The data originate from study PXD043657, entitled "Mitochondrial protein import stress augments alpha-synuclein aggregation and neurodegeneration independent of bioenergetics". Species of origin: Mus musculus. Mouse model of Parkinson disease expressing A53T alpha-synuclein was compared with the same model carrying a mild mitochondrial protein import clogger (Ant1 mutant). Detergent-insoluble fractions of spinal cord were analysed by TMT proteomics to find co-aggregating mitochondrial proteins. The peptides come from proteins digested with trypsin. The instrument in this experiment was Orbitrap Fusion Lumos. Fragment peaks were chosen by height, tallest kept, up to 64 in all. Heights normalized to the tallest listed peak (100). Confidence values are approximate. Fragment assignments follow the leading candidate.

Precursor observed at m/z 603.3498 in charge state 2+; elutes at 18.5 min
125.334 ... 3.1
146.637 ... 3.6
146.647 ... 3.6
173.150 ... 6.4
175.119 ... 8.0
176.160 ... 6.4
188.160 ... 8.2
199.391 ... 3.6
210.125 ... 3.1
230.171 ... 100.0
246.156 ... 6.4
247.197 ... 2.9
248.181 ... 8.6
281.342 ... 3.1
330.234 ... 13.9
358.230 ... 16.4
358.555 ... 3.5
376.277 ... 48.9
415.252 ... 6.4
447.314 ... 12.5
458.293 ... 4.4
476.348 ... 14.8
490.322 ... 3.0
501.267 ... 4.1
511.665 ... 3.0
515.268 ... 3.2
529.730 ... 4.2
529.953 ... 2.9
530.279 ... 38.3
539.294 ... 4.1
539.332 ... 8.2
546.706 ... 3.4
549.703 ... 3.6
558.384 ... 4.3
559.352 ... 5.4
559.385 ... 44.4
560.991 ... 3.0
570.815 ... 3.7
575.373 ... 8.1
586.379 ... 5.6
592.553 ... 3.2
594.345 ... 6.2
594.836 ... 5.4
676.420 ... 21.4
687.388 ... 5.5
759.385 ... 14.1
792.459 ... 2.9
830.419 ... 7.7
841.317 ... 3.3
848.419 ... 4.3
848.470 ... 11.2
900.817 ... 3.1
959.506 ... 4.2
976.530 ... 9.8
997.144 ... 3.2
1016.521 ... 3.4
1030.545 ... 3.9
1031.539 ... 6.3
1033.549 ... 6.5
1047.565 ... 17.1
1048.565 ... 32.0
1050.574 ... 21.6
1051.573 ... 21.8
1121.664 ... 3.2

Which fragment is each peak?
ion	m/z
y1 +K[TMT6plex]	376.28
y2 +A	447.31
y3 +Q	575.37
y4 +T	676.42
y6 +GD	848.47
b1 +[TMT6plex]-Q	358.23
b2 +G	415.25
b3 +D	530.28
b5 +TQ	759.39
b6 +A	830.42
a1	330.23
precursor-H2O 2+	594.35
precursor-NH3 2+	594.84
tag ion	230.17

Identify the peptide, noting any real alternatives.
[TMT6plex]-QGDTQAK[TMT6plex] (confidence 99%)

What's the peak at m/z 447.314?
m/z 447.314 is labelled y2, which refers to the last 2 residues (AK), charge 1+.